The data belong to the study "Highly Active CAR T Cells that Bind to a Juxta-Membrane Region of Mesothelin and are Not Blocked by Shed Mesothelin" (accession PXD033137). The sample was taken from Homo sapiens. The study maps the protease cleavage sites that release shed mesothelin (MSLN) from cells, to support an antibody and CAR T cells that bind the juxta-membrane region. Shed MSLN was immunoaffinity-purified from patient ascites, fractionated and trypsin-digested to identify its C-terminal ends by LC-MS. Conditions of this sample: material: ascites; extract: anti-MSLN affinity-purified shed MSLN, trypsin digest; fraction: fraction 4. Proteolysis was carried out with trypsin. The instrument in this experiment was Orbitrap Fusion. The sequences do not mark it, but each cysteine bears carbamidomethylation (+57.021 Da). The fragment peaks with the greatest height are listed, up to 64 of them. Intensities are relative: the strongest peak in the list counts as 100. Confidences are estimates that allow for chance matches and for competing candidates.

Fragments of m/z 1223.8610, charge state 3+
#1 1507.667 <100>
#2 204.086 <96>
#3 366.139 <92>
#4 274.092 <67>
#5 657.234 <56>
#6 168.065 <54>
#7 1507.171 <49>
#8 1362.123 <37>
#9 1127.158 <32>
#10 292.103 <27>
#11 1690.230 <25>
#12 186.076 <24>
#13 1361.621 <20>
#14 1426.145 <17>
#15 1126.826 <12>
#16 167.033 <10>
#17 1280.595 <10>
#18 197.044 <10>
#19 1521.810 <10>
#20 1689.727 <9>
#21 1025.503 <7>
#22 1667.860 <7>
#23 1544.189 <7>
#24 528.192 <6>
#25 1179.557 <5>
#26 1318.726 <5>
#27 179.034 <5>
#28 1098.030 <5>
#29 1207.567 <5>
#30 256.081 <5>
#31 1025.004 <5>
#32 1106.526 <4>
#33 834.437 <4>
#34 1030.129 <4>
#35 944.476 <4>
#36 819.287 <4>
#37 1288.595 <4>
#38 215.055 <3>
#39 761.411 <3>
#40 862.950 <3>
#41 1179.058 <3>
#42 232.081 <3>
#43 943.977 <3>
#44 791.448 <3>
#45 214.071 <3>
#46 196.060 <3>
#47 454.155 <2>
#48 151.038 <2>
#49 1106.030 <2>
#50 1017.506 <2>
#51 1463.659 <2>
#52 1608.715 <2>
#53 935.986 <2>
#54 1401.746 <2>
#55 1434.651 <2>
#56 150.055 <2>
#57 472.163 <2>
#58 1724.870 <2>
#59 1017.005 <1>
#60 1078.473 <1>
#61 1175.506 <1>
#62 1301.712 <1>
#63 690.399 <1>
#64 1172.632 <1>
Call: KWN[Glycan:HexNAc4Hex5Fuc1NeuAc2]VTSLETLK [fairly high, 90%]
PTMs: an N-glycan of composition HexNAc4Hex5Fuc1NeuAc2 on N3; Formula: C150H245N21O83; Theoretical neutral mass: 3668.5596 Da; Precursor error: +0.4 ppm; Cleavages seen: 3 of 10; Protein: Mesothelin (MSLN, Q13421); Protein positions: 386-396; Measured neutral mass: 3668.561 Da; Order not shown by the fragments: K1-V4, S6-L10
Peak assignments: 690.399 [y6], 791.448 [y7], 1172.632 [b10], 168.065 [HexNAc-2H2O oxonium], 186.076 [HexNAc-H2O oxonium], 204.086 [HexNAc oxonium], 274.092 [NeuAc-H2O oxonium], 292.103 [NeuAc oxonium], 366.139 [HexHexNAc oxonium], 528.192 [Hex2HexNAc oxonium], 657.234 [HexHexNAcNeuAc oxonium], 761.411 [Y1^2], 834.437 [Y1+Fuc^2], 862.950 [Y2^2], 935.986 [Y2+Fuc^2], 943.977 [Y3^2], 1025.004 [Y4^2], 1106.030 [Y5^2], 1318.726 [Y0], 1521.810 [Y1], 1667.860 [Y1+Fuc], 1724.870 [Y2], 944.476 [Y3^2 isotope], 1025.503 [Y4^2 isotope], 1106.526 [Y5^2 isotope]